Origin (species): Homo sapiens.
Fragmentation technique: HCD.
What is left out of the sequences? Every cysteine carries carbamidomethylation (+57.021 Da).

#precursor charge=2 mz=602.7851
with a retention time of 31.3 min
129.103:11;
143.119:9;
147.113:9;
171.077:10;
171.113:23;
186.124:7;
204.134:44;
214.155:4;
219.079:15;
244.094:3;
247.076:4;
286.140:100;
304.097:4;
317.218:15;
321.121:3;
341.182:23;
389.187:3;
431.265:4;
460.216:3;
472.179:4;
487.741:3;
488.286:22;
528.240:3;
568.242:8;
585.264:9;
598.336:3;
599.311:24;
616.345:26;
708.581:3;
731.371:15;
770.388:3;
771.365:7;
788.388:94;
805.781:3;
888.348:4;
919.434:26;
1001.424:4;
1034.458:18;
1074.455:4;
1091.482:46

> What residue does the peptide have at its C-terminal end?
Lysine [K].

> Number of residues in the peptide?
Length: 12 residues.

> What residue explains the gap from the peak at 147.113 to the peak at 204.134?
The gap comes to 57.021. The residue that fits is glycine (G), residue mass 57.021.

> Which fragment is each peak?
147.113  y1+
204.134  y2+
317.218  y3+
431.265  y4+
488.286  y5+
616.345  y6+
731.371  y7+
788.388  y8+
919.434  y9+
460.216  y9++
1034.458  y10+
1091.482  y11+
171.113  b2+
286.140  b3+
888.348  b9+
1001.424  b10+
129.103  y1-H2O+
186.124  y2-H2O+
599.311  y6-NH3+
770.388  y8-H2O+
771.365  y8-NH3+
1074.455  y11-NH3+
143.119  a2+
219.079  internal DM-CO
244.094  internal DQ
247.076  internal DM
304.097  internal GDM

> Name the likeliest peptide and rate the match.
LGDMGDQGNIGK 99%

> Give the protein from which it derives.
Collectin-10 (COLEC10, Q9Y6Z7), residues 79 to 90.